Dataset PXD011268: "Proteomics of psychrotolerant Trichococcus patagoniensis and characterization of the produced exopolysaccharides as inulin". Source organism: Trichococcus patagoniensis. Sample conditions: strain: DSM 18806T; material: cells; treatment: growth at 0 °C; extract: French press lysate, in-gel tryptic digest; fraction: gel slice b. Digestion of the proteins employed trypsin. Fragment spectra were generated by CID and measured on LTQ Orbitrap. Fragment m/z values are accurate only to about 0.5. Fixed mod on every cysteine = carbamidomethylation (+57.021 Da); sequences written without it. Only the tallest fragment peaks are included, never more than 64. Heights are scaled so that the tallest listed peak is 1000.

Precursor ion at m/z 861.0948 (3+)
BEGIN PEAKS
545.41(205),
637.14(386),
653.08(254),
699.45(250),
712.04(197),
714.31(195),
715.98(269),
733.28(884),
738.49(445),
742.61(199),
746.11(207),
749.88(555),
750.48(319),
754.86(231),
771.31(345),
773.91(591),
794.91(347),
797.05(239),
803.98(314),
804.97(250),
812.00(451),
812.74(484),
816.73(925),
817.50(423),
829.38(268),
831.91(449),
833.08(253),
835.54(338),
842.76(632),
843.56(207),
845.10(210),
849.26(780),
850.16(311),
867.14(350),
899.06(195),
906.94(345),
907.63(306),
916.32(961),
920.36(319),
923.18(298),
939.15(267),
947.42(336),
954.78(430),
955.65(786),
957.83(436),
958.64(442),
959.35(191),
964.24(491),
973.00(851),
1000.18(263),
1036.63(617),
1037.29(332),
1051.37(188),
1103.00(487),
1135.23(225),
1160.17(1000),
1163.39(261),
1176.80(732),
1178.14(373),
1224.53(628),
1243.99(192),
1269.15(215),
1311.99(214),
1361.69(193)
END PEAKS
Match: MKQVGSVEVPQEAFMAVLKMDED (almost certain, 99%)
Formula: C111H181N27O37S3
Mass error: +13.6 ppm
Matched intensity: 32%
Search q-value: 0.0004
Taxon: Trichococcus patagoniensis
Neutral mass: 2580.263 Da
Residues the ladder does not order: M1-V9, P10-F14
Annotation:
mz,ion
637.14,y5
750.48,y6
849.26,y7
920.36,y8
1051.37,y9
812.74,y14(2+)
867.14,b16(2+)
916.32,b17(2+)
973.00,b18(2+)
1037.29,b19(2+)
1103.00,b20(2+)
1160.17,b21(2+)
773.91,b21(3+)
1224.53,b22(2+)
754.86,y13-18(2+)
850.16,y7 isotope